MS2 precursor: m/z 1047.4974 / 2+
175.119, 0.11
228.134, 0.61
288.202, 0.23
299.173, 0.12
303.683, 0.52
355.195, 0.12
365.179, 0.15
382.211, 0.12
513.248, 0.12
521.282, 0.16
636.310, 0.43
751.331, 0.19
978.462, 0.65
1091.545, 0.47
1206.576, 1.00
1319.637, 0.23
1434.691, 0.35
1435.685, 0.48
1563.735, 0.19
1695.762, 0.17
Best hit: LNATMEDIDLNLDDFQAR, probability 0.50; else LNATMEDLDLNLDDFQAR, probability 0.50
The I/L forms fit the peaks equally well.
Precursor neutral mass: 2092.980 Da
Explained peaks (top candidate): y1 (175.119), b2 (228.134), b3 (299.173), b4-H2O (382.211), b5-H2O (513.248), y4 (521.282), y5 (636.310), y6 (751.331), y8 (978.462), y9 (1091.545), y10 (1206.576), y12 (1434.691), y12 13C (1435.685), y13 (1563.735)

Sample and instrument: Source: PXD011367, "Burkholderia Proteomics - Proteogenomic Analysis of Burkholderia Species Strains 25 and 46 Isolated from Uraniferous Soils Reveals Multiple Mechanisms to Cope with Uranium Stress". The sample was sourced from Burkholderia sp. H5.7(2011). Recorded for this sample: strain: SRS-46; genome: SAMN08567954; material: cells; treatment: uranyl nitrate; dose: 1000 µM uranium; time: 1 day; medium: 4 M medium with 0.04% yeast extract. Enzyme: trypsin. The experiment used Q Exactive as its mass spectrometer.